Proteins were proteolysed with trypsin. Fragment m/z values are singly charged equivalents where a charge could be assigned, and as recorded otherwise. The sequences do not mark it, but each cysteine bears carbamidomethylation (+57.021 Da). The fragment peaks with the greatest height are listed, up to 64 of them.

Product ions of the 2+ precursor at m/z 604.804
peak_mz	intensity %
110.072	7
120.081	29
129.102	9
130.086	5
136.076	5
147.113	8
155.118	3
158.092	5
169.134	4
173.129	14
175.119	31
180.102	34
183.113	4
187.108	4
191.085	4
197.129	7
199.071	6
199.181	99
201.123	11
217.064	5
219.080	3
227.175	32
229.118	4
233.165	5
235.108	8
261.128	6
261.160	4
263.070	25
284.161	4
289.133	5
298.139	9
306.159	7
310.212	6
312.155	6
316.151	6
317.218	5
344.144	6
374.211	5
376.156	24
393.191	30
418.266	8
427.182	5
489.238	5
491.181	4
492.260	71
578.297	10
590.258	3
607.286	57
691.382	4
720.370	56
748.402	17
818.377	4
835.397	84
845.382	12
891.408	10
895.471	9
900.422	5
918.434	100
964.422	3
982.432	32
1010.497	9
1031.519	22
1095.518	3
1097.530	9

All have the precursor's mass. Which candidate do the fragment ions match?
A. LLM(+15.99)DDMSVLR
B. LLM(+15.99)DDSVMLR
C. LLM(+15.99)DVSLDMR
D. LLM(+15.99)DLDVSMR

Option D. Ion matches (b and y): 8 for A, 8 for B, 9 for C and 12 for D.

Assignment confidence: secure
Peak identities: 158.09 = y1-NH3, 175.12 = y1, 187.11 = int VS, 191.09 = int SM-CO, 199.18 = a2, 201.12 = int DL-CO, 219.08 = int SM, 227.18 = b2, 229.12 = int DL, 261.13 = int LM(+15.99), 263.07 = int M(+15.99)D, 289.13 = y2-NH3, 306.16 = y2, 310.21 = b3-CH4SO, 344.14 = int DLD, 374.21 = b3, 376.16 = int LM(+15.99)D, 393.19 = y3, 489.24 = b4, 491.18 = int M(+15.99)DLD, 492.26 = y4, 590.26 = y5-NH3, 607.29 = y5, 720.37 = y6, 818.38 = y7-NH3, 835.40 = y7, 918.43 = y8-CH4SO, 964.42 = y8-H2O, 982.43 = y8, 1031.52 = y9-CH4SO, 1095.52 = y9